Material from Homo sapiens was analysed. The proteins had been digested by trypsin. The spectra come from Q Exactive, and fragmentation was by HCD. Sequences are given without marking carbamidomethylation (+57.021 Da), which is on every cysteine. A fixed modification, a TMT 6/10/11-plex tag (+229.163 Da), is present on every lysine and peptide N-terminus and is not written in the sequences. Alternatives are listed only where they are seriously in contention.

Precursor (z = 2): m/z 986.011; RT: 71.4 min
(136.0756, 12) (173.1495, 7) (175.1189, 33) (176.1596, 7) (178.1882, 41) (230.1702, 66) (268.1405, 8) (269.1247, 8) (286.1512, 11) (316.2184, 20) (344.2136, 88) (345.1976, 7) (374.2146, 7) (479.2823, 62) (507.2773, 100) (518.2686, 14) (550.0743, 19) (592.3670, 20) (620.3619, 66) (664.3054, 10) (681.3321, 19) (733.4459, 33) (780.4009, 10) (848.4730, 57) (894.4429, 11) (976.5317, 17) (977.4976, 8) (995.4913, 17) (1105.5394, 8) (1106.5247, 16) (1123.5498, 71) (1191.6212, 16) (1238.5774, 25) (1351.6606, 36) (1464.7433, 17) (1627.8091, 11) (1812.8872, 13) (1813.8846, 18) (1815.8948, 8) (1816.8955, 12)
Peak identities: {"imm. Y": 136.0756, "y1": 175.1189, "cleaved tag": 230.1702, "y2-NH3": 286.1512, "a1": 316.2184, "b1": 344.2136, "y3": 374.2146, "a2": 479.2823, "b2": 507.2773, "y5": 518.2686, "a3": 592.3670, "b3": 620.3619, "y6-NH3": 664.3054, "y6": 681.3321, "b4": 733.4459, "y7": 780.4009, "b5": 848.4730, "y8": 894.4429, "b6": 976.5317, "precursor-NH3^2": 977.4976, "y9": 995.4913, "y10-H2O": 1105.5394, "y10-NH3": 1106.5247, "y10": 1123.5498, "b8": 1191.6212, "y11": 1238.5774, "y12": 1351.6606, "y13": 1464.7433, "y14": 1627.8091}
Best match: NYILDQTNVYGSAQR (prob. 99%)
Modifications: only the fixed ones | Monoisotopic mass: 1970.0060 Da | Backbone bonds with an ion: 12 of 14 | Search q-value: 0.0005 | Protein: Heterogeneous nuclear ribonucleoprotein U-like protein 1 (HNRNPUL1, Q9BUJ2) | Measured neutral mass: 1970.007 Da | Order not fixed by the main ion series: G11-S12, A13-Q14